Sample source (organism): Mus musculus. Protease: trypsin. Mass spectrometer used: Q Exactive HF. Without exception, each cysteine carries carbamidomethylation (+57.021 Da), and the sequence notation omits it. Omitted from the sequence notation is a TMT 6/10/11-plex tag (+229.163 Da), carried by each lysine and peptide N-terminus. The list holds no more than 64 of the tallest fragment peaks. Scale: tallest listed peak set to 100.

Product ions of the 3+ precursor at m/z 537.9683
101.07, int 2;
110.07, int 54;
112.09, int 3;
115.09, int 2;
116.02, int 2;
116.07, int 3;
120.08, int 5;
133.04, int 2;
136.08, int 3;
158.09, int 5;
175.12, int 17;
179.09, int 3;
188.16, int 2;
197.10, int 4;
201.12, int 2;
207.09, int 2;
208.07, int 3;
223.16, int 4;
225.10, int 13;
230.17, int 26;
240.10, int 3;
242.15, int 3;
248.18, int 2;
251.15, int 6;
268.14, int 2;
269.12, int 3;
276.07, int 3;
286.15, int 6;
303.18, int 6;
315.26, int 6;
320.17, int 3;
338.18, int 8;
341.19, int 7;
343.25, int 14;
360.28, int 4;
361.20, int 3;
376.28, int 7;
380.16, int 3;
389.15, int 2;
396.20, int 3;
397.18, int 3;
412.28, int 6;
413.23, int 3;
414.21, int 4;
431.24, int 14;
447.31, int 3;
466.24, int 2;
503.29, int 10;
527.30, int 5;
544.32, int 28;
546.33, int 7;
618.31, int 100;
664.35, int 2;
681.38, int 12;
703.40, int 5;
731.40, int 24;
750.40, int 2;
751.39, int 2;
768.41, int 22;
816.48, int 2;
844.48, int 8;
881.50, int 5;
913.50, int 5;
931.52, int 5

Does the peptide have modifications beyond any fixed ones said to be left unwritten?
No, there is none to report.

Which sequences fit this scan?
LCDLLSHLQQR (0.99)

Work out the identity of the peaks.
{"101.07": "imm. Q", "110.07": "imm. H", "112.09": "imm. R-NH3", "133.04": "imm. C(cam)", "158.09": "y1-NH3+", "175.12": "y1+", "197.10": "internal SH-CO", "201.12": "internal LS", "207.09": "internal SH-H2O", "223.16": "internal HL-CO", "225.10": "internal SH", "230.17": "whole tag", "242.15": "internal LQ", "251.15": "internal HL", "276.07": "internal CD", "286.15": "y2-NH3+", "303.18": "y2+", "315.26": "a1+", "320.17": "internal LSH-H2O", "338.18": "internal LSH", "341.19": "y5++", "343.25": "b1+", "389.15": "internal CDL", "413.23": "y3-H2O+", "414.21": "y3-NH3+", "431.24": "y3+", "466.24": "internal SHLQ", "503.29": "b2+", "544.32": "y4+", "618.31": "b3+", "664.35": "y5-NH3+", "681.38": "y5+", "703.40": "a4+", "731.40": "b4+", "750.40": "y6-H2O+", "751.39": "y6-NH3+", "768.41": "y6+", "816.48": "a5+", "844.48": "b5+", "881.50": "y7+", "913.50": "b6-H2O+", "931.52": "b6+"}

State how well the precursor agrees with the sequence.
The theoretical m/z is 537.9661, which gives an error of +4.0 ppm.

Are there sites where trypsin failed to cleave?
The peptide contains none.

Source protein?
Caspase recruitment domain-containing protein 19 (Card19, Q9D1I2), residues 62 to 72.